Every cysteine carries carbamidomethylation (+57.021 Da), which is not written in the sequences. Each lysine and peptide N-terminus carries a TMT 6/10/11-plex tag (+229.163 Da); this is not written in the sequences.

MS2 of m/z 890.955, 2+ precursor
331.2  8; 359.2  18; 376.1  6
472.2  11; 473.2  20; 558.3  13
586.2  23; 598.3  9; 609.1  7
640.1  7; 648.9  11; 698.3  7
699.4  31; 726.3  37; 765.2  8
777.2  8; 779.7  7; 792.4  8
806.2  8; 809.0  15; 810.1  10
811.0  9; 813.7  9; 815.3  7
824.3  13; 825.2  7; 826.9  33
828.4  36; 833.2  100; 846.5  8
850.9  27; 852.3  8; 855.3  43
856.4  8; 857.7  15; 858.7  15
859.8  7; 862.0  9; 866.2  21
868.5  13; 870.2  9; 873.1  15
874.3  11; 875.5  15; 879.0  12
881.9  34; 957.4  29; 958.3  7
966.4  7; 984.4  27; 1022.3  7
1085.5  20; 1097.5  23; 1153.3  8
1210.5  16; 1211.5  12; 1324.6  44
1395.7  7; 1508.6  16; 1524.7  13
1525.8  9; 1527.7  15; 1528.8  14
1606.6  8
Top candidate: ENLLEEQGS(+79.97)IALR (99%)
Chemical formula: C70[13C]4H127N19[15N]O28P
Calculated mass: 1779.8971 Da
Bond coverage: 8 of 12
Protein match: Spectrin alpha chain, non-erythrocytic 1 (SPTAN1, Q13813)
Species: Homo sapiens
Explained peaks: 331.2 (a1), 359.2 (b1 or y3), 472.2 (y4), 473.2 (b2), 558.3 (a3), 586.2 (b3), 598.3 (y6-H3PO4), 699.4 (b4), 726.3 (y7-H3PO4), 824.3 (y7), 825.2 (y7 isotope), 828.4 (b5), 855.3 (y8-H3PO4), 856.4 (y8-H3PO4 isotope), 881.9 (parent-H2O^2+), 957.4 (b6), 958.3 (b6 isotope), 984.4 (y9-H3PO4), 1085.5 (b7), 1097.5 (y10-H3PO4), 1210.5 (y11-H3PO4), 1324.6 (y12-H3PO4 or b10-H3PO4), 1395.7 (b11-H3PO4), 1508.6 (b12-H3PO4), 1606.6 (b12)

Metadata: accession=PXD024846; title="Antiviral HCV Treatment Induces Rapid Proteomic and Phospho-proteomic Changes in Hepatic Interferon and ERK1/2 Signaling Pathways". Biological source: Homo sapiens. The sample: material: liver biopsy; clinical group: chronic hepatitis C virus infection; treatment: before and after direct-acting antiviral therapy mixed in TMT plex. MS used: Orbitrap Fusion. Fragment m/z values are accurate only to about 0.5.